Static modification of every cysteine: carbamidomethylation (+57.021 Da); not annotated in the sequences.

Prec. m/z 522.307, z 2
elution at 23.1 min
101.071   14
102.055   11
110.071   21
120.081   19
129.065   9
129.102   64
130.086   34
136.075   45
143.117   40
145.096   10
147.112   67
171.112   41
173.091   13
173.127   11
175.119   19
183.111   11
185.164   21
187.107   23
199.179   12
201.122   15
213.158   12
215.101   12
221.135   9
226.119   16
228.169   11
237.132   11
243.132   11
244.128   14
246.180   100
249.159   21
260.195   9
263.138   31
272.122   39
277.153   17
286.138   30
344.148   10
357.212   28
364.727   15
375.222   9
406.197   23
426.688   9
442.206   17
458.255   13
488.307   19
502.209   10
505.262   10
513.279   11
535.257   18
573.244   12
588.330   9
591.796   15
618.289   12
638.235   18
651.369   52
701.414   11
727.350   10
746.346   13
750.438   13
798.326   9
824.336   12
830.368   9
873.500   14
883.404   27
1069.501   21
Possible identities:
* KVDIQEALK	0.80
* DVKIDVQVK	0.15
Neutral mass: 1042.599 Da
Marked peaks under the best match:
147.11,y1
260.20,y2
588.33,y5
701.41,y6
458.26,y8++
228.17,b2
129.10,y1-H2O
130.09,y1-NH3
101.07,immonium Q
102.06,immonium E

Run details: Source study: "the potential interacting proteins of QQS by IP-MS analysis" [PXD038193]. The sample analysed here came from Arabidopsis thaliana. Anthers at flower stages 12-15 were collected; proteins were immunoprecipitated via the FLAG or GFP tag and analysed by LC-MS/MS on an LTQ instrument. Sample details: material: anthers; time: flower stage 12-15; genotype: QQS overexpression (35S:QQS-Flag); extract: anti-FLAG immunoprecipitation. Proteolysis was carried out with trypsin. Fragmentation by HCD; spectra measured on LTQ.